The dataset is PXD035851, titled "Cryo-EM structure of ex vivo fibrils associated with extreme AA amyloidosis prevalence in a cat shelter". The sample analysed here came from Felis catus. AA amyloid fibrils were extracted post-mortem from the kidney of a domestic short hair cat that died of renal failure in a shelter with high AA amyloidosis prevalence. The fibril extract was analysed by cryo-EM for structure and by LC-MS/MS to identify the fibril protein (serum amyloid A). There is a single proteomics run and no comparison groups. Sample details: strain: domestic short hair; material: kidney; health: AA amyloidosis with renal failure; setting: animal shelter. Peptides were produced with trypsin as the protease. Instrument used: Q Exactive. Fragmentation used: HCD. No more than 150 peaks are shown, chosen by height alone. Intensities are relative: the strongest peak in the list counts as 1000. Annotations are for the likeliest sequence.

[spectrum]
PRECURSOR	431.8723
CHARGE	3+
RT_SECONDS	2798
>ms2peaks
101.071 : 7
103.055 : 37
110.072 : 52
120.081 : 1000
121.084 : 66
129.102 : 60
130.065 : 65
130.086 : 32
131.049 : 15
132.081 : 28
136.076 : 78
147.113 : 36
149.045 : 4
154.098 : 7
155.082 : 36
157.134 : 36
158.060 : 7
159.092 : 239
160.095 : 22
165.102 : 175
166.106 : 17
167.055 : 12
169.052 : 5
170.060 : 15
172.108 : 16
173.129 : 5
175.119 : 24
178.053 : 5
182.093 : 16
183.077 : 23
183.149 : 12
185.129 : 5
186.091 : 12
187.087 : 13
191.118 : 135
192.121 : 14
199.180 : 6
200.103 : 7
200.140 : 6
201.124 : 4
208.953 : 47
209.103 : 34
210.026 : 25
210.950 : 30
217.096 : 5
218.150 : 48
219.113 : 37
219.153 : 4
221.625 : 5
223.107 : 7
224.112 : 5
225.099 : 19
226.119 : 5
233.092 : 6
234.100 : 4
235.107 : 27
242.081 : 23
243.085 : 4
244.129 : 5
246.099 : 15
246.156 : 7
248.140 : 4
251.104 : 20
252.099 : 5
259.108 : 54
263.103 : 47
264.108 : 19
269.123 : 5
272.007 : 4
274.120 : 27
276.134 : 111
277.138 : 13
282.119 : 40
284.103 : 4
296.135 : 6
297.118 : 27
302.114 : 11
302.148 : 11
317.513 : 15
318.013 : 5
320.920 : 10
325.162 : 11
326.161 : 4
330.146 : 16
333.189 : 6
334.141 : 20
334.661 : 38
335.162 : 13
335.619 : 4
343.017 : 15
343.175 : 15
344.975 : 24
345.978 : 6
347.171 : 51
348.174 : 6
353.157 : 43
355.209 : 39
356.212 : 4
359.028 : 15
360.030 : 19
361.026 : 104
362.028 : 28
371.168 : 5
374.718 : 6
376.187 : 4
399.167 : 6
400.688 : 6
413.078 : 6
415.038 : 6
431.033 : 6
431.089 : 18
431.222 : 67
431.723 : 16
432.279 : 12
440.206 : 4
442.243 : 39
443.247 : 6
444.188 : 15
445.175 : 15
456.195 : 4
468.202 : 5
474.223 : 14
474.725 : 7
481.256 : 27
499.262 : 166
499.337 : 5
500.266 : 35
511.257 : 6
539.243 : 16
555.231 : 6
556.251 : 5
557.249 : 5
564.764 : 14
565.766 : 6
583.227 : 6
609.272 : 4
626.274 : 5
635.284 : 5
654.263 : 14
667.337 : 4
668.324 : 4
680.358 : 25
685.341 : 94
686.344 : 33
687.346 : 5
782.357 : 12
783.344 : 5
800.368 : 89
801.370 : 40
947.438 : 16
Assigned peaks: 101.07 = Imm-Q, 110.07 = Imm-H, 120.08 = Imm-F, 121.08 = Imm-F M+1, 129.10 = y(1)-H2O, 130.09 = y(1)-NH3, 147.11 = y(1), 159.09 = Imm-W, 160.10 = Imm-W M+1, 172.11 = int(QA-CO), 191.12 = int(AF-CO), 192.12 = int(AF-CO) M+1, 200.10 = int(QA), 200.14 = y(2)-H2O, 201.12 = y(2)-NH3, 209.10 = int(HA), 218.15 = y(2), 219.11 = int(AF), 219.15 = y(2) M+1, 221.63 = y(4)(2+), 225.10 = int(SH), 235.11 = int(FD-CO), 248.14 = a(2), 259.11 = b(2)-NH3, 263.10 = int(FD), 264.11 = int(GSH-H2O), 274.12 = int(DW-CO), 276.13 = b(2), 277.14 = b(2) M+1, 282.12 = int(GSH), 296.14 = int(SHA), 302.11 = int(DW), 330.15 = b(3)-NH3, 334.14 = int(AFD), 334.66 = y(6)-NH3(2+), 335.16 = y(6)-NH3(2+) M+1, 343.18 = y(6)(2+), 347.17 = b(3), 348.17 = b(3) M+1, 353.16 = int(GSHA), 355.21 = y(3), 356.21 = y(3) M+1, 400.69 = y(7)(2+), 442.24 = y(4), 443.25 = y(4) M+1, 468.20 = int(WGSH), 474.22 = y(8)(2+), 474.73 = y(8)(2+) M+1, 481.26 = y(5)-H2O, 499.26 = y(5), 500.27 = y(5) M+1, 564.76 = y(10)-H2O(2+), 609.27 = b(5), 667.34 = y(6)-H2O, 685.34 = y(6), 686.34 = y(6) M+1, 687.35 = y(6) M+2, 782.36 = y(7)-H2O, 783.34 = y(7)-NH3, 800.37 = y(7), 801.37 = y(7) M+1, 947.44 = y(8)
Possible peptides:
#1 FQAFDWGSHAK (very high, 99%)
Mods: none; Molecular formula: C61H80N16O16; Calculated monoisotopic mass: 1292.5938 Da; Precursor mass error: +1.0 ppm; Matched intensity: 67%; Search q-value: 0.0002; Neutral mass: 1292.595 Da; Order not fixed by the main ion series: F1-Q2